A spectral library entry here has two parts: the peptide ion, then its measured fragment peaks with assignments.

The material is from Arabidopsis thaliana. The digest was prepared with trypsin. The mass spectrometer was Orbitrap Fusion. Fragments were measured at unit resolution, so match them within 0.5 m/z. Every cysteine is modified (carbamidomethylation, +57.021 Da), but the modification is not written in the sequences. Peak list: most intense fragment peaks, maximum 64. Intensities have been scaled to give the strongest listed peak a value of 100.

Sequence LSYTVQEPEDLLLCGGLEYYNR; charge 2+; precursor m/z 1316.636
<peaks>
175.06 29 [y(1)+]
201.01 56 [b(2)+]
228.12 43
258.15 33
311.02 31
329.18 60
334.16 76
342.29 42
352.20 69
356.23 29
357.46 36
406.30 41
427.14 31
429.34 39
433.27 29
451.36 44
452.17 67 [y(3)+]
465.19 31 [b(4)+]
513.28 34
518.55 60
546.36 98 [b(5)-H2O+]
574.22 31
615.43 52 [y(4)+]
695.21 59
744.32 51 [y(5)+]
773.21 58
774.84 31
794.59 29
808.27 37
813.53 31
821.47 36 [b(7)+]
834.45 33
868.95 42
881.61 28
886.11 54
887.93 30
890.60 43
897.29 48
897.99 34
906.75 37 [y(15)++]
919.46 32
922.73 39
925.31 56
949.41 37
968.97 31
971.38 100 [y(8)+]
981.69 42
983.73 32
1004.41 44
1011.37 28
1029.08 53
1044.05 44
1065.25 36
1131.55 86 [y(9)+]
1137.84 40
1244.64 35 [y(10)+]
1245.59 64
1281.11 45
1322.37 28
1357.63 29 [y(11)+]
1470.58 36 [y(12)+]
1471.75 29 [y(12)+ 13C]
1811.90 44 [y(15)+]
1812.74 54 [y(15)+ 13C]
</peaks>
Match confidence: 0.99

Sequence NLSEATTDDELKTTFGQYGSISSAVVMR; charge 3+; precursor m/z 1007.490
<peaks>
129.13 18
200.23 100 [a(2)+]
201.20 16
211.17 18 [b(2)-NH3+]
217.16 17
228.11 44 [b(2)+]
306.24 15 [y(2)+]
315.14 15 [b(3)+]
389.34 11
405.19 17 [y(3)+]
411.25 14
453.97 11
456.37 11
569.39 11
575.46 11 [y(5)+]
660.12 11
662.35 12 [y(6)+]
684.40 12
744.53 13
749.39 60 [y(7)+]
750.46 25 [y(7)+ 13C]
791.41 17
794.24 15
826.73 11
841.45 12
862.42 13 [y(8)+ or b(16)++]
863.39 24
865.11 20
869.50 13
882.87 15
896.32 12
914.20 13
916.91 14 [y(17)++]
918.23 14
921.39 12
930.50 16
949.62 15 [y(9)+]
950.62 21
951.60 17
958.88 15
959.60 13
963.36 14
976.60 11
985.38 17
998.89 15 [b(18)-H2O++]
1058.01 18
1095.35 31 [y(20)++]
1153.02 12 [y(21)++]
1153.78 16
1169.57 51 [y(11)+]
1170.57 15 [y(11)+ 13C]
1171.65 20
1203.77 32
1253.90 19 [y(23)++]
1254.94 28
1280.57 20
1289.27 19 [y(24)++]
1290.22 13
1345.52 16
1354.41 47
1355.51 27
1397.36 32 [y(26)++]
1398.24 28
1502.90 12
</peaks>
Match confidence: 0.99